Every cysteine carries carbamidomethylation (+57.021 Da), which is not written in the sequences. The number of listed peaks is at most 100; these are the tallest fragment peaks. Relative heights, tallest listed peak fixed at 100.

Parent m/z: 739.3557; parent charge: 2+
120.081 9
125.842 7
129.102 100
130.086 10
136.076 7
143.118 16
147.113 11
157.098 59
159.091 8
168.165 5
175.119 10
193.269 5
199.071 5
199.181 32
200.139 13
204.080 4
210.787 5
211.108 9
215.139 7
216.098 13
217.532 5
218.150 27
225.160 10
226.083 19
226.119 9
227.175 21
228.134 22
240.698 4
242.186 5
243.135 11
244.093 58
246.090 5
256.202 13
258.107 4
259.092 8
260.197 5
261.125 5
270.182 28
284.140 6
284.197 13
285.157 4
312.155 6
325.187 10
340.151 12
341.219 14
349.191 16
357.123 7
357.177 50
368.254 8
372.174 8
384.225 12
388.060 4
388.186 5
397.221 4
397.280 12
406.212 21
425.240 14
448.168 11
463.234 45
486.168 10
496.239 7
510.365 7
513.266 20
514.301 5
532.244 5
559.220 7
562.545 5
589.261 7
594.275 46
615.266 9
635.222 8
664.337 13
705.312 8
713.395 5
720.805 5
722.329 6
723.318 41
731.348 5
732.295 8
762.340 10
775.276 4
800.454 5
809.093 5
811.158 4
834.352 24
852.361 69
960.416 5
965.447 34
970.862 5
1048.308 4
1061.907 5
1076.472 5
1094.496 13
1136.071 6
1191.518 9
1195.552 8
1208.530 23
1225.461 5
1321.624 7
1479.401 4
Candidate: [+43.0058]-LINEIEEMGGMAK, 99%
Molecular formula: C61H104N16O22S2 | Calculated mass: 1476.6953 Da | Protein: Methylmalonyl-CoA mutase, mitochondrial (MMUT, P22033) | Protein's organism: Homo sapiens
Assignments: 147.113 (y(1)), 218.150 (y(2)), 349.191 (y(3)), 406.212 (y(4)), 463.234 (y(5)), 594.275 (y(6)), 723.318 (y(7)), 852.361 (y(8)), 965.447 (y(9)), 1094.496 (y(10)), 1208.530 (y(11)), 1321.624 (y(12)), 157.098 (b(1)), 270.182 (b(2)), 384.225 (b(3)), 513.266 (b(4)), 130.086 (y(1)-17), 200.139 (y(2)-18), 705.312 (y(7)-18), 834.352 (y(8)-18), 1076.472 (y(10)-18), 496.239 (b(4)-17), 129.102 (a(1)), 242.186 (a(2)), 215.139 (internal-EI-28), 216.098 (internal-NE-28), 226.083 (internal-NE-18), 228.134 (internal-IN), 243.135 (internal-EI), 244.093 (internal-NE), 246.090 (internal-MGG), 259.092 (internal-EE), 357.177 (internal-INE)

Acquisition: The sample was sourced from Homo sapiens. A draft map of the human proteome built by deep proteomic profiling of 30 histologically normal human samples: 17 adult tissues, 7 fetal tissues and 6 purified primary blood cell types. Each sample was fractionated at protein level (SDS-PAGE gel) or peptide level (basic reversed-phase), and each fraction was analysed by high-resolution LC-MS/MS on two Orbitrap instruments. For digestion, trypsin was used. For these spectra the fragmentation method was HCD.